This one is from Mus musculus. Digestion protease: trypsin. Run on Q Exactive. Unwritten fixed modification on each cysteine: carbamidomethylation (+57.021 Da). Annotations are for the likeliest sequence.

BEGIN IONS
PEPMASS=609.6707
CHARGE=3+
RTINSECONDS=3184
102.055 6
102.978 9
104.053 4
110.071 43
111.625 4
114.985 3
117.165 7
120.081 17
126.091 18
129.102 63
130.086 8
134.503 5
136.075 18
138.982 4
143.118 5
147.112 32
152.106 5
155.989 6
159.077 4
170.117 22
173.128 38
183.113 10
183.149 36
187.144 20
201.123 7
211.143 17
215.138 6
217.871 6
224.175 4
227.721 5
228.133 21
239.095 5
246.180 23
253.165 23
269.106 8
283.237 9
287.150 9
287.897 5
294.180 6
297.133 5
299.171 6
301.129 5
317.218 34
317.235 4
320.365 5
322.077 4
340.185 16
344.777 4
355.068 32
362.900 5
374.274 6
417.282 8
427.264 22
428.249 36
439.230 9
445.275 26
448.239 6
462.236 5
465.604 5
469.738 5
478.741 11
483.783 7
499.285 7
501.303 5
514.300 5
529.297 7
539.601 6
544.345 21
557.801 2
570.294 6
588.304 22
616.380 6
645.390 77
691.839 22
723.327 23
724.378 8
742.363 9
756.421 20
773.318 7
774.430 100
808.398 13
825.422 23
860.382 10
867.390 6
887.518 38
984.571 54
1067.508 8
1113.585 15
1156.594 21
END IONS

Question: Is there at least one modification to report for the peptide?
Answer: Yes. Modification list: acetylation on K14.

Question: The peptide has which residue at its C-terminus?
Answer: The residue is lysine (K).

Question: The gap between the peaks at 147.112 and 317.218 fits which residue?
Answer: Here the gap is 170.106, a match for lysine (K) with acetylation with its residue mass of 170.106.

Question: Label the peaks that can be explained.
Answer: y1 +K at 147.112, y2 +K(ac) at 317.218, y3 +Q at 445.275, y4 +V at 544.345, y5 +T at 645.390, y6 +E at 774.430, y7 +L at 887.518, y8 +P at 984.571, y1-H2O at 129.102, y1-NH3 at 130.086, y3-H2O at 427.264, y3-NH3 at 428.249, y6-H2O at 756.421, y8-H2O++ at 483.783, b2-H2O at 297.133, b6-H2O at 724.378, b7-H2O at 825.422, b8-NH3++ at 462.236, a2 at 287.150, int PLE at 340.185, int TVQK(ac) at 499.285, immonium E at 102.055, immonium K(ac)-NH3 at 126.091, immonium K(ac) at 143.118

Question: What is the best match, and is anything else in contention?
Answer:
- QWKIEGTPLETVQK(ac)K - 0.99

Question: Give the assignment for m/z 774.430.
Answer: At m/z 774.430 the ion is y6, which denotes the last 6 residues (ETVQKK), charge 1+.

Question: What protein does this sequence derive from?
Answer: NADH dehydrogenase [ubiquinone] 1 beta subcomplex subunit 3 (Ndufb3, Q9CQZ6), residues 27 to 41.

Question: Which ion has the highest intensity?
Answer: At m/z 774.430: y6, corresponding to the last 6 residues (ETVQKK), charge 1+.